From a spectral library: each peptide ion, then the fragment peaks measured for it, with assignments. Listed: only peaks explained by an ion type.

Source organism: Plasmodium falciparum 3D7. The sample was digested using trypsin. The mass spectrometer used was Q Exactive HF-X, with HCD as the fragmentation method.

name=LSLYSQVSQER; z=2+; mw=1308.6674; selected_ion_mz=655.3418
136.076,40 "immonium Y"
201.124,41 "b2"
296.198,50 "b3-H2O"
297.155,33 "internal-SQV-H2O"
314.208,11 "b3"
315.167,26 "internal-SQV"
519.257,53 "y4"
618.322,30 "y5"
746.380,26 "y6"
833.415,100 "y7"
978.460,8 "y8-H2O"
996.477,57 "y8"
1091.540,5 "y9-H2O"
1109.568,13 "y9"
1196.588,13 "y10"
//
Est. probability: 0.99

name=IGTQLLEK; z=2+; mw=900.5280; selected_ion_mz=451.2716
74.061,5 "immonium T"
84.082,17 "immonium K-NH3"
86.097,100 "immonium L/I"
129.103,22 "y1-H2O"
143.118,26 "a2"
147.113,19 "y1"
171.113,14 "b2"
258.144,3 "y2-H2O"
385.723,3 "y7-H2O^2"
389.241,4 "y3"
400.222,3 "b4"
502.326,3 "y4"
513.297,2 "b5"
731.425,3 "y6"
770.441,5 "y7-H2O"
788.451,14 "y7"
//
Est. probability: 0.98

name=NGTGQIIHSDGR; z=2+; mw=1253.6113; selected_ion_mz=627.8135
110.071,29 "immonium H"
175.119,19 "y1"
232.141,100 "y2"
256.091,9 "b3-NH3"
273.119,16 "b3"
312.129,11 "b4-H2O"
347.168,17 "y3"
434.200,38 "y4"
542.281,12 "y10^2"
571.260,76 "y5"
684.347,72 "y6"
797.422,31 "y7"
982.501,35 "y9"
//
Est. probability: 0.99

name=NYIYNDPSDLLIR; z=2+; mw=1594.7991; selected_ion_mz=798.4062
136.076,62 "immonium Y"
250.119,87 "a2"
278.114,58 "b2"
391.198,49 "b3"
514.373,13 "y4"
813.484,100 "y7"
928.507,15 "y8"
1042.560,34 "y9"
1205.614,53 "y10"
1318.701,16 "y11"
//
Est. probability: 0.99

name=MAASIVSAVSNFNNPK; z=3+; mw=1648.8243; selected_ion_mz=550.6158
120.081,60 "immonium F"
129.103,60 "y1-H2O"
147.113,41 "y1"
185.166,68 "internal-IV-CO"
201.124,21 "internal-SI"
202.083,18 "internal-SN"
203.085,23 "b2"
213.161,55 "internal-IV"
244.167,41 "y2"
274.123,17 "b3"
341.183,15 "y3-NH3"
343.145,29 "b4-H2O"
358.212,11 "y3"
361.155,14 "b4"
456.230,22 "b5-H2O"
472.257,29 "y4"
474.241,17 "b5"
619.324,33 "y5"
642.333,26 "b7-H2O"
660.340,6 "b7"
716.339,13 "y6-NH3"
733.362,26 "y6"
803.378,19 "y7-NH3"
820.398,100 "y7"
919.467,16 "y8"
990.507,7 "y9"
1077.532,15 "y10"
//
Est. probability: 0.99

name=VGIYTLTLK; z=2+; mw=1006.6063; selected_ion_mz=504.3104
72.082,58 "immonium V"
74.061,18 "immonium T"
84.082,10 "immonium K-NH3"
86.097,100 "immonium L/I"
129.103,31 "a2"
361.245,10 "y3"
575.379,13 "y5"
738.440,28 "y6"
851.520,5 "y7"
908.549,18 "y8"
//
Est. probability: 0.99